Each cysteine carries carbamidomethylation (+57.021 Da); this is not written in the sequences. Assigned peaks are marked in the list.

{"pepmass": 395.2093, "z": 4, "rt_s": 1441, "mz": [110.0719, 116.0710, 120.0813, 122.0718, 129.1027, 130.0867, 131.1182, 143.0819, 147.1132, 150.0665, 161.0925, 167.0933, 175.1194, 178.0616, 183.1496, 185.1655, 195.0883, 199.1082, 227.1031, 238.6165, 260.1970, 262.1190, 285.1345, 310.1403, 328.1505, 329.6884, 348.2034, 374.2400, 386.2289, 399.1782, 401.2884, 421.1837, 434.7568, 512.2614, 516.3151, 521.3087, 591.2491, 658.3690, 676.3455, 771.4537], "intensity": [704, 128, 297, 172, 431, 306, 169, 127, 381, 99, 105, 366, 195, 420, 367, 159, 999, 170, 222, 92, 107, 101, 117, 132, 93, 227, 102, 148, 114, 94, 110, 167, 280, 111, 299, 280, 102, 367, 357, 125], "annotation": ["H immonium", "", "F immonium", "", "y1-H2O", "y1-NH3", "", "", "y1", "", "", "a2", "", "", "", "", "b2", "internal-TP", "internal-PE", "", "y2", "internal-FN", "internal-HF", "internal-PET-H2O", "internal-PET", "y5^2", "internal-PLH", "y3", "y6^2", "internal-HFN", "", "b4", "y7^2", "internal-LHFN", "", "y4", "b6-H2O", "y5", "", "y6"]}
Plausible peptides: {"GHPETSTPLHFNLK": "confident"}
Elemental formula: C71H108N20O21
Monoisotopic mass: 1576.7998 Da
Explained intensity: 70%
Bond coverage: 9 of 13
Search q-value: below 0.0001
Measured neutral mass: 1576.808 Da
Residues whose order the peaks leave open: G1-H2, P3-E4, T5-T7

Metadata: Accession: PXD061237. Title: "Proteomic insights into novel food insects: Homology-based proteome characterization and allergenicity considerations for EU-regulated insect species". Experimental condition: material: dried whole insect powder. The digestion used trypsin. MS instrument: Q Exactive HF.